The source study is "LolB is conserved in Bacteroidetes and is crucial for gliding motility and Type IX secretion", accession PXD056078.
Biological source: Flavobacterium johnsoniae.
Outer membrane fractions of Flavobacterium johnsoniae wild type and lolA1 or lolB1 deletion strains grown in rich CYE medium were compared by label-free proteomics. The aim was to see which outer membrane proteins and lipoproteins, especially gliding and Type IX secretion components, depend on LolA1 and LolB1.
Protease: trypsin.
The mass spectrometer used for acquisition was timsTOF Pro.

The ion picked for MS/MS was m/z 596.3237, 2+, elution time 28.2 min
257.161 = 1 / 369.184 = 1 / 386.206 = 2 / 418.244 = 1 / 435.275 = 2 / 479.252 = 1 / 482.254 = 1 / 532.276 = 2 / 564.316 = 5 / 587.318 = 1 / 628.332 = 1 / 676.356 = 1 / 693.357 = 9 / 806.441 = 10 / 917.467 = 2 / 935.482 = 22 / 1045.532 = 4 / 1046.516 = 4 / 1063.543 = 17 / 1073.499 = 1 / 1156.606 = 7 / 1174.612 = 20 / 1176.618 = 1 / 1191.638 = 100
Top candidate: KQELEEFIR
Estimated confidence: near certain
Close rivals: -
Modified residues: none
Elemental formula: C53H86N14O17
Explained intensity: 84%
Bond coverage: 6 of 8
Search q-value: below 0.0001
Precursor neutral mass: 1190.633 Da
Stretches of unproven order: F7-R9
Ions assigned: 257.16: b2, 386.21: b3, 418.24: y3-NH3, 435.28: y3, 532.28: y8²⁺, 564.32: y4, 587.32: precursor-H2O²⁺, 628.33: b5, 693.36: y5, 806.44: y6, 917.47: y7-H2O, 935.48: y7, 1045.53: y8-H2O, 1046.52: y8-NH3, 1063.54: y8, 1191.64: precursor